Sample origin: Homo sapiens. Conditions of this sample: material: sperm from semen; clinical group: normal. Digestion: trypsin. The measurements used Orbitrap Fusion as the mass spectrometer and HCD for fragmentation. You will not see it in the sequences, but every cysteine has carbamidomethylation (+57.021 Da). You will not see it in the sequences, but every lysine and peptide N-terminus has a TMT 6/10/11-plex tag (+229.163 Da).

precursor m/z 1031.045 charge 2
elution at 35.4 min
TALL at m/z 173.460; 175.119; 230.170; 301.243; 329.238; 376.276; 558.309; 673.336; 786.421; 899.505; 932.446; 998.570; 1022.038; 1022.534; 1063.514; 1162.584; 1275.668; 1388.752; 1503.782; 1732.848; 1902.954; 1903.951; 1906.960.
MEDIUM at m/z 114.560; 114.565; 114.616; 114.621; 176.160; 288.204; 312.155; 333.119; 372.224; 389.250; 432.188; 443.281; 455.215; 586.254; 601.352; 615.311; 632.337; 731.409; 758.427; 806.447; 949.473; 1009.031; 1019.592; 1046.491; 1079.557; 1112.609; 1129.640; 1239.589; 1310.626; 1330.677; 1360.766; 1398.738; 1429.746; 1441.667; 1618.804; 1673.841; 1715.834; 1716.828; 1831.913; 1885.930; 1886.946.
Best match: VNDDIIVNW[+31.9898]VNETLR (90%)
Molecular formula: C87[13C]4H146N23[15N]O30; Monoisotopic mass: 2060.0741 Da; Cleavages seen: 13 of 14; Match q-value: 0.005; Neutral mass: 2060.075 Da; Residues whose order the peaks leave open: N11-E12
Peak labels:
m/z 175.119: y(1)
m/z 230.170: tag ion
m/z 288.204: y(2)
m/z 301.243: a(1)
m/z 329.238: b(1)
m/z 333.119: internal-NW[+31.9898]
m/z 372.224: y(3)-NH3
m/z 389.250: y(3)
m/z 432.188: internal-VNW[+31.9898]
m/z 443.281: b(2)
m/z 558.309: b(3)
m/z 615.311: y(5)-NH3
m/z 632.337: y(5)
m/z 673.336: b(4)
m/z 731.409: y(6)
m/z 758.427: a(5)
m/z 786.421: b(5)
m/z 899.505: b(6)
m/z 932.446: y(7)-NH3
m/z 949.473: y(7)
m/z 998.570: b(7)
m/z 1022.038: p-H2O^2
m/z 1022.534: p-NH3^2
m/z 1046.491: y(8)-NH3
m/z 1063.514: y(8)
m/z 1112.609: b(8)
m/z 1162.584: y(9)
m/z 1275.668: y(10)
m/z 1330.677: b(9)
m/z 1388.752: y(11)
m/z 1429.746: b(10)
m/z 1503.782: y(12)
m/z 1618.804: y(13)
m/z 1715.834: y(14)-NH3
m/z 1716.828: y(14)-NH3 M+1
m/z 1732.848: y(14)